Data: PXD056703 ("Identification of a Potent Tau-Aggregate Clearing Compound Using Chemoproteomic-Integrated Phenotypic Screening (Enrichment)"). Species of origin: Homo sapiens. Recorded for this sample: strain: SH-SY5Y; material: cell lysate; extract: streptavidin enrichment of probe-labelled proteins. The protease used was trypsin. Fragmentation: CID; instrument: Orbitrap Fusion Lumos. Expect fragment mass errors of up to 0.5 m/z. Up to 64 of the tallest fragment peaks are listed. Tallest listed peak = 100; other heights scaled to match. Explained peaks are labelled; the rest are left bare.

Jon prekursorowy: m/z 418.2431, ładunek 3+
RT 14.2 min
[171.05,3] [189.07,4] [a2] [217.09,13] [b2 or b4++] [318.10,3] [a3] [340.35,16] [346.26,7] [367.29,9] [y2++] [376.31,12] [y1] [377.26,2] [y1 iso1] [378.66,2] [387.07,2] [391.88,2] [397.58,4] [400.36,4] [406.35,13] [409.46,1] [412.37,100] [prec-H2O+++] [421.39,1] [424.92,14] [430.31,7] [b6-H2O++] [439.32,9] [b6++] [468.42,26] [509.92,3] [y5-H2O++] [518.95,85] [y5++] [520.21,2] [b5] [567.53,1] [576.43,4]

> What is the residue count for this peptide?
It has 7 residues.

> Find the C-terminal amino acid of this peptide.
K (lysine).

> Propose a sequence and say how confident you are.
[+42.0106]-SSESSK[+229.1629]K[+229.1629]
ID confidence: 90%

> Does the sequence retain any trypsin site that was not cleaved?
missed=1; after K6.

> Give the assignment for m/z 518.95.
The ion y5++ accounts for m/z 518.95: the last 5 residues (ESSKK), charge 2+.